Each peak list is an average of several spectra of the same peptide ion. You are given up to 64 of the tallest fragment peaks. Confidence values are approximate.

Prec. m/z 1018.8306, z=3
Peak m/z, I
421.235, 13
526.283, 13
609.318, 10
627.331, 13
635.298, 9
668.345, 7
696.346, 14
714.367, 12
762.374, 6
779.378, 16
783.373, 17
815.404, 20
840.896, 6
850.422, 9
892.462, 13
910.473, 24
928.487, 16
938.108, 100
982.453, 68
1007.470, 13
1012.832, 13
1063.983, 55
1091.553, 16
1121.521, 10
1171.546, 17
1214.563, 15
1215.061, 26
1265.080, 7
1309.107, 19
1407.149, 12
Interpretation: ELPVSTSTLYPWDPSSTYIHEPPYFK
Match probability: 0.90
Other contenders: n/a
PTMs: none
Intensity explained: 79%
Bond coverage: 9 of 25
What each peak is:
  421.235 b4-H2O
  526.283 b5
  609.318 b6-H2O
  627.331 b6
  696.346 b7-H2O
  714.367 b7
  762.374 y6-H2O
  783.373 y13²⁺
  815.404 b8
  840.896 y14²⁺
  910.473 b9-H2O
  928.487 b9
  938.108 y24³⁺
  982.453 y16²⁺
  1012.832 precursor-H2O³⁺
  1063.983 y17²⁺
  1091.553 b10
  1214.563 y20²⁺
  1215.061 y20²⁺ isotope
  1265.080 y21²⁺

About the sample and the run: The sample originates from Zea mays. Precursors were fragmented using CID.